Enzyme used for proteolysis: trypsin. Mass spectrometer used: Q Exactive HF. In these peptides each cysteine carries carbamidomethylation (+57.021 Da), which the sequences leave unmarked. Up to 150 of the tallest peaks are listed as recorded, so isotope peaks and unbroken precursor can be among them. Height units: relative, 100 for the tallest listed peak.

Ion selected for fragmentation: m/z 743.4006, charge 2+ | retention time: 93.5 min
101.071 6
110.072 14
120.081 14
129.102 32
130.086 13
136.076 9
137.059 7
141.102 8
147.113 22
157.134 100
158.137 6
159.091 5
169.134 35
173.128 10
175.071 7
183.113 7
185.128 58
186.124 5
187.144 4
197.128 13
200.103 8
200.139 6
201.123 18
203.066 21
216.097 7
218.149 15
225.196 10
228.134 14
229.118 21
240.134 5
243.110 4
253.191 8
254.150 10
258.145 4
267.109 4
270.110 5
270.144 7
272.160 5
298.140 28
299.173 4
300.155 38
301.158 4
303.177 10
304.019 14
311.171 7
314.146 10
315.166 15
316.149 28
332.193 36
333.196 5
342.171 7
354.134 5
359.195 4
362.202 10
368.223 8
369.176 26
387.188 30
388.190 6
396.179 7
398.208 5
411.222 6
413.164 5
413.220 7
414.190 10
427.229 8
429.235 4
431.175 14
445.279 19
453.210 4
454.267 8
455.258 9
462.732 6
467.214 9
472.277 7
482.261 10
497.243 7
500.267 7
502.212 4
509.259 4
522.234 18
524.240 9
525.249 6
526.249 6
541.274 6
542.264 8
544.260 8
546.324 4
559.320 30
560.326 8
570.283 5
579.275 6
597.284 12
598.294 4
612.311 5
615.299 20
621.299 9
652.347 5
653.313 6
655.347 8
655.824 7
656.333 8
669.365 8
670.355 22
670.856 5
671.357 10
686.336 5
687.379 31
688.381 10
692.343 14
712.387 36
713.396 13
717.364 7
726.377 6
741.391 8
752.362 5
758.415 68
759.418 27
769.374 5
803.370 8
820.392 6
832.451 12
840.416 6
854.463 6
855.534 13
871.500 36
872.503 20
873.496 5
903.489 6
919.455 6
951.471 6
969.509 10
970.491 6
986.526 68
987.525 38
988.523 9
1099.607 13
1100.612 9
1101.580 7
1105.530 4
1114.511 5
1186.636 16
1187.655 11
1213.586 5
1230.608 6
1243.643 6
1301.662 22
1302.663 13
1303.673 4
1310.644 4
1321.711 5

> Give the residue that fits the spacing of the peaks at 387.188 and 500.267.
Observed difference: 113.079. Matching residue: leucine or isoleucine (L/I). Residue mass: 113.084.

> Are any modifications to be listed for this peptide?
No reportable modification.

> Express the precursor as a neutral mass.
Neutral mass: 1484.787 Da; formula: (m/z − 1.00728) × 2.

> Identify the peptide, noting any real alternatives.
- ALDSLDLAQNLNAK - 0.99

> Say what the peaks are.
147.113	y1+
218.149	y2+
332.193	y3+
445.279	y4+
559.320	y5+
687.379	y6+
758.415	y7+
871.500	y8+
986.526	y9+
1099.607	y10+
1186.636	y11+
1301.662	y12+
185.128	b2+
300.155	b3+
387.188	b4+
500.267	b5+
615.299	b6+
129.102	y1-H2O+
130.086	y1-NH3+
200.139	y2-H2O+
201.123	y2-NH3+
315.166	y3-NH3+
670.355	y6-NH3+
741.391	y7-NH3+
369.176	b4-H2O+
482.261	b5-H2O+
597.284	b6-H2O+
157.134	a2+
272.160	a3+
359.195	a4+
472.277	a5+
175.071	DS-CO internal
200.103	AQ internal
203.066	DS internal
228.134	NL internal
229.118	LD internal
243.110	QN internal
298.140	LDS-H2O internal
299.173	LNA internal
314.146	AQN internal
316.149	LDS internal
427.229	LAQN internal
429.235	LDSL internal
431.175	DSLD internal
101.071	Imm-Q
158.137	a2+ M+1
301.158	b3+ M+1
333.196	y3+ M+1
388.190	b4+ M+1
560.326	y5+ M+1
671.357	y6-NH3+ M+1
688.381	y6+ M+1
759.418	y7+ M+1
872.503	y8+ M+1
987.525	y9+ M+1
988.523	y9+ M+2
1100.612	y10+ M+1
1302.663	y12+ M+1
1303.673	y12+ M+2

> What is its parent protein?
Queuine tRNA-ribosyltransferase (tgt, A0AAI8MLQ2), residues 40 to 53.